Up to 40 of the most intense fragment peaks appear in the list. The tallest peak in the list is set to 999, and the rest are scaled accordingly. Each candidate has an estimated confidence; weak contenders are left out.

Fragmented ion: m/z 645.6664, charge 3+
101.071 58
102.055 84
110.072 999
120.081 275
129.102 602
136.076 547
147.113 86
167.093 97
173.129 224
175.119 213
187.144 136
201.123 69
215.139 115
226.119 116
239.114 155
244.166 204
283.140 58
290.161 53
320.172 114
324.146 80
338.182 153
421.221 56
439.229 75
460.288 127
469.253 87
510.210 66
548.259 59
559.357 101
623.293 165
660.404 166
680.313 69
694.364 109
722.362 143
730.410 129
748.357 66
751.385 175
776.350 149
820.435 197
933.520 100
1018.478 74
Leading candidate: HWADLVLSYVGPQH[+57.0215]AGK
Conf.: more likely than not
Could also be: n/a
Neutral mass: 1933.977 Da
What each peak is: 101.07 is Imm-Q, 110.07 is Imm-H, 129.10 is y1-H2O, 136.08 is Imm-Y, 147.11 is y1, 283.14 is internal GPQ, 324.15 is b2, 469.25 is y4, 510.21 is b4, 548.26 is internal PQH[+57.0215]AG, 623.29 is b5, 694.36 is y6, 722.36 is b6, 751.39 is y7

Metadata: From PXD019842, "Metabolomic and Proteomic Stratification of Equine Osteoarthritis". Species sampled: Equus caballus. The sample: material: synovial fluid; extract: native (no depletion). The protease here was trypsin. Data acquired on Q Exactive.